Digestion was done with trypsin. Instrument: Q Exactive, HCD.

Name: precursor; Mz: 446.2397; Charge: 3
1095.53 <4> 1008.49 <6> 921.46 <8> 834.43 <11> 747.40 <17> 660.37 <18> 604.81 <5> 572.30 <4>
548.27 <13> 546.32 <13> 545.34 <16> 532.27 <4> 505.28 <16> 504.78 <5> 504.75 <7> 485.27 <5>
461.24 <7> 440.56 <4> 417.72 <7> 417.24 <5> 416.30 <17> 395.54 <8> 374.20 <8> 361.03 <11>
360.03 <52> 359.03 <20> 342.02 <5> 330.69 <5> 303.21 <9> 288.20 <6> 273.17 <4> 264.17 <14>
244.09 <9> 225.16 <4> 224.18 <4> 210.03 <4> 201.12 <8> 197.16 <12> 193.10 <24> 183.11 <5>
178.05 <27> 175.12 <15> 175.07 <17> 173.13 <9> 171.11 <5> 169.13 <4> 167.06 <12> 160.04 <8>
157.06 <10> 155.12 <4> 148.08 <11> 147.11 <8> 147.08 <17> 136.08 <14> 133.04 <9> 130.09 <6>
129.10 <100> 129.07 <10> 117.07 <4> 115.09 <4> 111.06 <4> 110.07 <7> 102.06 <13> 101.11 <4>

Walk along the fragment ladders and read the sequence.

With a charge of 3+, the precursor at m/z 446.2397 amounts to 1335.697 Da as a neutral molecule.

Beginning at water plus a proton (19.018), read the y ions from the C-terminus:
y1 147.11: +128.09 = K
y2 303.21: +156.10 = R
y3 416.30: +113.09 = L/I
y4 545.34: +129.04 = E
y5 660.37: +115.03 = D
y6 747.40: +87.03 = S
y7 834.43: +87.03 = S
y8 921.46: +87.03 = S
y9 1008.49: +87.03 = S
y10 1095.53: +87.04 = S
Subtracting the last y ion from MH+: 241.17 = maybe K + L/I; order not shown

These steps get as far as [gap 241.17]SSSSSDELRK, leaving the gaps open. Mass does not tell L from I, so L stands for either.

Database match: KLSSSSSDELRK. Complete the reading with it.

241.17: KL, 241.179 by calculation
Its calculated mass is 1335.699 Da, and the precursor gives 1335.697.

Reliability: secure
Ions assigned: 101.11 is a1, 102.06 is imm(E), 129.10 is y1-H2O, 130.09 is y1-NH3, 147.11 is y1, 224.18 is b2-H2O, 225.16 is b2-NH3, 264.17 is y4-H2O++, 273.17 is y4++, 303.21 is y2, 330.69 is y5++, 374.20 is y6++, 416.30 is y3, 417.72 is y7++, 440.56 is parent-NH3+++, 461.24 is y8++, 485.27 is b5-H2O, 504.75 is y9++, 545.34 is y4, 548.27 is y10++, 572.30 is b6-H2O, 604.81 is y11++, 660.37 is y5, 747.40 is y6, 834.43 is y7, 921.46 is y8, 1008.49 is y9, 1095.53 is y10